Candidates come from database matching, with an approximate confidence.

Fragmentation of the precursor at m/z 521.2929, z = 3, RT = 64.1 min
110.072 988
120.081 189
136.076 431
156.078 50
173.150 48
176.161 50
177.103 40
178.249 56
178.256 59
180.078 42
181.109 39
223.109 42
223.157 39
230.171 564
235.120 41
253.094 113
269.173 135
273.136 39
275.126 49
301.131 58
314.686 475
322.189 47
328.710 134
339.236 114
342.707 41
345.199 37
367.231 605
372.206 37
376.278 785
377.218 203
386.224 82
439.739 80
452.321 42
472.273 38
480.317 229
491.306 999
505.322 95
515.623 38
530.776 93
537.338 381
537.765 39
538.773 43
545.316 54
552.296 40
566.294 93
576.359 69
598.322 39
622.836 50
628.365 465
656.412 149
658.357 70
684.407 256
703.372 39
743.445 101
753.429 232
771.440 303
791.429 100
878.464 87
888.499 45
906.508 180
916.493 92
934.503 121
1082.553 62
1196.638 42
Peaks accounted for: Imm-H = 110.07 | Imm-F = 120.08 | Imm-Y = 136.08 | whole tag = 230.17 | int(HD) = 253.09 | b3^2+ = 269.17 | int(YH-CO) = 273.14 | int(YH) = 301.13 | y3^2+ = 314.69 | a1 = 339.24 | b4^2+ = 342.71 | b1 = 367.23 | y1 = 376.28 | b5-H2O^2+ = 377.22 | b5^2+ = 386.22 | y5^2+ = 439.74 | a2 = 452.32 | b2 = 480.32 | y2 = 491.31 | b3 = 537.34 | y8^2+ = 598.32 | y3 = 628.37 | a4 = 656.41 | b4 = 684.41 | a5 = 743.45 | b5-H2O = 753.43 | b5 = 771.44 | y4 = 791.43 | y5 = 878.46 | a6 = 906.51 | b6-H2O = 916.49 | b6 = 934.50 | y7 = 1082.55
Assignment: (tmt)-HIGFSYHDK(tmt) [very high, 99%]
Backbone bonds with an ion: 8 of 8
Taxon: Desulfitobacterium hafniense
Order not fixed by the main ion series: none

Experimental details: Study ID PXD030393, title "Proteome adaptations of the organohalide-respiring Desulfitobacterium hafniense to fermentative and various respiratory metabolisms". Biological source: Desulfitobacterium hafniense DCB-2. The proteins had been digested by trypsin. Acquisition: HCD on Orbitrap Fusion Lumos.